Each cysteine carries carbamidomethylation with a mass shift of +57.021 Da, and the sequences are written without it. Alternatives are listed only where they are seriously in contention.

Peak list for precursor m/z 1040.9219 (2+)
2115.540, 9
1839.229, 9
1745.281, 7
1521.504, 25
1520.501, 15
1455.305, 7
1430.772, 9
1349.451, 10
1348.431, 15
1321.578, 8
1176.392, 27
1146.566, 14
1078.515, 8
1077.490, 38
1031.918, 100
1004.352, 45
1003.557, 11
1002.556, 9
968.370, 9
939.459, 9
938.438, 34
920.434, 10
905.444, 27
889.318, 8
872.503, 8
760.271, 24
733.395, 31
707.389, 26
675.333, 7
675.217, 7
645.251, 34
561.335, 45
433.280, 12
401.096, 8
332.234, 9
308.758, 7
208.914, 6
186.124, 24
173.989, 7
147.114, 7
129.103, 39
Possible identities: {"ERDEDDEDGDGDGDGATGKK": 0.99}
Mods: none | Elemental formula: C78H121N25O42 | Explained intensity: 70% | Protein: Methionine aminopeptidase 2 (METAP2, P50579) | Position in protein: 80-99 | Taxon: Homo sapiens
Marked peaks: {"y1-H2O": 129.103, "y1": 147.114, "internal-GK": 186.124, "y3": 332.234, "y4": 433.280, "y6": 561.335, "b5": 645.251, "y8": 733.395, "b6": 760.271, "b7": 889.318, "y10": 905.444, "b8": 1004.352, "precursor-H2O^2+": 1031.918, "y12": 1077.490, "b10": 1176.392, "y14": 1321.578, "b12": 1348.431, "b14": 1520.501, "b14 iso1": 1521.504}

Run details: Organism(s): Homo sapiens. Sample details: material: cell line; strain: TYKNU. The sample was digested using trypsin. Peptide fragmentation: HCD.